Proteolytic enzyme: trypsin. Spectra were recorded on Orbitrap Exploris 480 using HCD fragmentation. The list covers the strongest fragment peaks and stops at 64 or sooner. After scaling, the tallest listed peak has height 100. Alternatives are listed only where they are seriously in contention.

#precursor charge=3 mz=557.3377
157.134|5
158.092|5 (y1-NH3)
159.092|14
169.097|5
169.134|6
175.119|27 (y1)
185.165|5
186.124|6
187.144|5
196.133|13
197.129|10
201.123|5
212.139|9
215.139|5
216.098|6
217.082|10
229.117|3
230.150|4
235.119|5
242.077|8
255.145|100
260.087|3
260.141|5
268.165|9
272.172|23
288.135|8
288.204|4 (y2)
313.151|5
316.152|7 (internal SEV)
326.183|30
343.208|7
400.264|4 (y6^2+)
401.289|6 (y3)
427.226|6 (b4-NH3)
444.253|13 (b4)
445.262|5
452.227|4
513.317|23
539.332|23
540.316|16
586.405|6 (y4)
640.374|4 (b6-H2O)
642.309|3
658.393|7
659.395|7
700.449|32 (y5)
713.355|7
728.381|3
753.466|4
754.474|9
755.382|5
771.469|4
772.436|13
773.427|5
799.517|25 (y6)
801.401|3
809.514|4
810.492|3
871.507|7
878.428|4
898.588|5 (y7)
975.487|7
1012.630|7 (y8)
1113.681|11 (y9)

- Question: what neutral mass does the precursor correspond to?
  1668.991 Da, which is the difference m/z − 1.00728 multiplied by 3.

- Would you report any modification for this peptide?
  Yes, it is modified: carbamidomethylation on K11.

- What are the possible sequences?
  * KSEVITNVVNK[+57.0215]LIR [good, 90%]

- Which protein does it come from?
  Low molecular mass lipoprotein 3 (LP3, Q00802), residues 55 to 68 (not unique: other genes encoding it, 7).

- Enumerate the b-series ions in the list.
  b4.

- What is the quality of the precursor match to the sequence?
  Theory gives m/z 557.3368; the error is then +1.6 ppm.

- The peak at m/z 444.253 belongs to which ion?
  At m/z 444.253 the ion is b4, which denotes the first 4 residues (KSEV), charge 1+.